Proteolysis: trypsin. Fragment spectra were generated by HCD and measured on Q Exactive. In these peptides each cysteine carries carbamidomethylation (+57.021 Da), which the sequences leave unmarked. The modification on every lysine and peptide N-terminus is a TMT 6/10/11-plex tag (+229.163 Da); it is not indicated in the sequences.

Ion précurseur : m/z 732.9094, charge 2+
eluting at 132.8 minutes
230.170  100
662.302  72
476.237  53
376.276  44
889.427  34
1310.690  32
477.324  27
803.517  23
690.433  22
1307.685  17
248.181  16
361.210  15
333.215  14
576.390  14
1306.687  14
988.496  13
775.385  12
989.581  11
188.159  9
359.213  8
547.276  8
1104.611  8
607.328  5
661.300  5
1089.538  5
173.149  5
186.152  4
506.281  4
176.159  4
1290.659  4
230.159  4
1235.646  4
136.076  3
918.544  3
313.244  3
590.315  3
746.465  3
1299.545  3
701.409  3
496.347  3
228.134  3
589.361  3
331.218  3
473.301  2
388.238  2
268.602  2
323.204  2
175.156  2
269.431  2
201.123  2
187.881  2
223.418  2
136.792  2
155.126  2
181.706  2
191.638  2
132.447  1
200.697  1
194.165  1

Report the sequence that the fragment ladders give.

Precursor record: m/z 732.9094 | charge 2+ | neutral mass 1463.804 Da.

In the y series, reading runs from the C-terminus and begins at water plus a proton (19.018):
y1 376.276: +357.258 = K(+229.16)
y2 477.324: +101.048 = T
y3 576.390: +99.066 = V
y4 690.433: +114.043 = N
y5 803.517: +113.084 = L/I
y6 918.544: +115.027 = D
y7 989.581: +71.037 = A
y8 1104.611: +115.030 = D
The whole peptide (MH+) lies 360.20 above the last y ion, matching M with the terminal +229.16

In the b series, reading runs from the N-terminus and begins at a proton (1.007):
b1 361.210: +360.203 = M with the terminal +229.16
b2 476.237: +115.027 = D
b3 547.276: +71.039 = A
b4 662.302: +115.026 = D
b5 775.385: +113.083 = L/I
b6 889.427: +114.042 = N
b7 988.496: +99.069 = V
b8 1089.538: +101.042 = T
From the last b ion to the whole peptide (MH+, less water): 357.26 = K(+229.16)

The sequence assigned to this spectrum is MDADINVTK, and its computed mass is 1463.806 Da. The mass differences alone cannot distinguish L from I.

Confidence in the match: confident, 99%
Peaks accounted for:
- 376.276: y1
- 477.324: y2
- 576.390: y3
- 690.433: y4
- 803.517: y5
- 918.544: y6
- 989.581: y7
- 1104.611: y8
- 361.210: b1
- 476.237: b2
- 547.276: b3
- 662.302: b4
- 775.385: b5
- 889.427: b6
- 988.496: b7
- 1089.538: b8
- 333.215: a1
- 201.123: internal VT
- 228.134: internal IN
- 230.170: intact tag